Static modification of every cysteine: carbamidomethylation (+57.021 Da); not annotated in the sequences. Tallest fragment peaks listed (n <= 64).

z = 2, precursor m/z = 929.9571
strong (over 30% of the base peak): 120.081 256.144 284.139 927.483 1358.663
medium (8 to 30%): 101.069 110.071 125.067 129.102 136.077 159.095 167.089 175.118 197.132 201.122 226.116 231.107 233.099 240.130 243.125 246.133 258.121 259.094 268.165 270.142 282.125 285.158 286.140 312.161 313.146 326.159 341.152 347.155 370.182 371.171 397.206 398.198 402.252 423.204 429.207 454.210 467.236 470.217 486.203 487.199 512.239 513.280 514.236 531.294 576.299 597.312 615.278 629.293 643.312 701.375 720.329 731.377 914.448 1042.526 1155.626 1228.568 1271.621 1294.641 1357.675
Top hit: FAPWSDLDPVAEEVQR (0.90)
Molecular formula: C84H123N21O27
Calculated mass: 1857.8897 Da
Precursor mass error: +5.3 ppm
Share of listed intensity explained: 22%
Bond coverage: 7 of 15
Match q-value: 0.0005
Source protein: Spermatogenesis associated 32 (SPATA32, G1T1J8)
Species: Oryctolagus cuniculus
Observed mass: 1857.900 Da
Order taken from the database: F1-W4, S5-D6, D8-V10, A11-E12, V14-Q15
Interpreted peaks: y1 (175.118), y3 (402.252), y4 (531.294), y6 (731.377), y9 (1042.526), y10 (1155.626), y12 (1357.675), y4-H2O (513.280), y5-NH3 (643.312), int(DPV) (312.161), int(PWSD) (486.203), Imm-F (120.081), Imm-W (159.095)

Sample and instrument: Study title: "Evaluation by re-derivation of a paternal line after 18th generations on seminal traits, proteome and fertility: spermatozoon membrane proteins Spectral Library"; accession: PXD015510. Species: Oryctolagus cuniculus cuniculus. Pooled sperm membrane protein extracts resolved by 1D SDS-PAGE, 5 gel slices in-gel trypsin digested; nanoLC C18 30-min gradient on TripleTOF 5600, data-dependent acquisition for SWATH spectral library. Experimental condition: strain: paternal line R; material: spermatozoa. The proteins were cleaved with trypsin. The instrument in this experiment was TripleTOF 5600.